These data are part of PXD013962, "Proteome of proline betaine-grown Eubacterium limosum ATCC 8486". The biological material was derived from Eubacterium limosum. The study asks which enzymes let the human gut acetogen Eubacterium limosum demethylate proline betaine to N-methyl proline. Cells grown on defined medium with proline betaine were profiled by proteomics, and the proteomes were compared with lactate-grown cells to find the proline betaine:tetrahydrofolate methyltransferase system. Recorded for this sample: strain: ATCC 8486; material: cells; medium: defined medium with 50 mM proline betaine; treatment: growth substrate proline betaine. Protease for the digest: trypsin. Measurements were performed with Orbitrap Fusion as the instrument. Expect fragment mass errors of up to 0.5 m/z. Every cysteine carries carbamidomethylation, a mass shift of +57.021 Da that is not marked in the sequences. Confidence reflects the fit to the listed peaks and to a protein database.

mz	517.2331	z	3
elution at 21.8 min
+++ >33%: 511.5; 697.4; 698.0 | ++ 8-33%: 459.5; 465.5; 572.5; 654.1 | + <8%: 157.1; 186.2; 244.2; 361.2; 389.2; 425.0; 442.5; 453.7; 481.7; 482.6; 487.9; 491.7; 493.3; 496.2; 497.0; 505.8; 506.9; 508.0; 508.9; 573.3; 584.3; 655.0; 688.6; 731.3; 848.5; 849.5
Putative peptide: GVSYMENNAGWHGK
Confidence in the match: 0.99
Next best: none
Monoisotopic mass: 1548.6780 Da; Precursor error: -0.3 ppm; Cleavages seen: 3 of 13; Measured neutral mass: 1548.677 Da; Stretches of unproven order: G1-V2, M5-K14
Annotated peaks:
b2: 157.1
y12-H2O+++: 459.5
y12+++: 465.5
precursor-H2O+++: 511.5
y10++: 572.5
y11++: 654.1
y12++: 697.4